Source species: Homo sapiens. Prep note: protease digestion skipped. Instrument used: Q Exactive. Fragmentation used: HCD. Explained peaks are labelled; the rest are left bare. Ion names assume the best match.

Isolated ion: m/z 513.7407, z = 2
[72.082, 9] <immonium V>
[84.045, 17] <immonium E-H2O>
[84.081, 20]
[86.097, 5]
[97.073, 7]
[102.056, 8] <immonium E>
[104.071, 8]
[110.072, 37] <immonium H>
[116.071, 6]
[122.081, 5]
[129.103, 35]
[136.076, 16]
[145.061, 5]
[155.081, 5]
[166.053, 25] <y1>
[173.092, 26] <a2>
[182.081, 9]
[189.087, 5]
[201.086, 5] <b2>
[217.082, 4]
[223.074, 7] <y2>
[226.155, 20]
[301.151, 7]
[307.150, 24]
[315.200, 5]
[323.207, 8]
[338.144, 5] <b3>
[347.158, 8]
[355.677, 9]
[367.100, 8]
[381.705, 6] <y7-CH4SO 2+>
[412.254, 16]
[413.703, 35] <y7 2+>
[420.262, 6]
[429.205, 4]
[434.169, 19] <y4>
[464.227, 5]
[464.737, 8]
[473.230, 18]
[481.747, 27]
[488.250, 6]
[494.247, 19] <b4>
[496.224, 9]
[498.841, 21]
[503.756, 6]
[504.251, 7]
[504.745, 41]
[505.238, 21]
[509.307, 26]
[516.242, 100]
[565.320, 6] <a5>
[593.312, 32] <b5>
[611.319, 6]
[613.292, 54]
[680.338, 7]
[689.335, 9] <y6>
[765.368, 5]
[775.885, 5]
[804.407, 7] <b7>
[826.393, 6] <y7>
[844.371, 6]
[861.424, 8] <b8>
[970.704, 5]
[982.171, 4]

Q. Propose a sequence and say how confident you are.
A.
1) AEHRVPNGM[+15.9949] (0.99)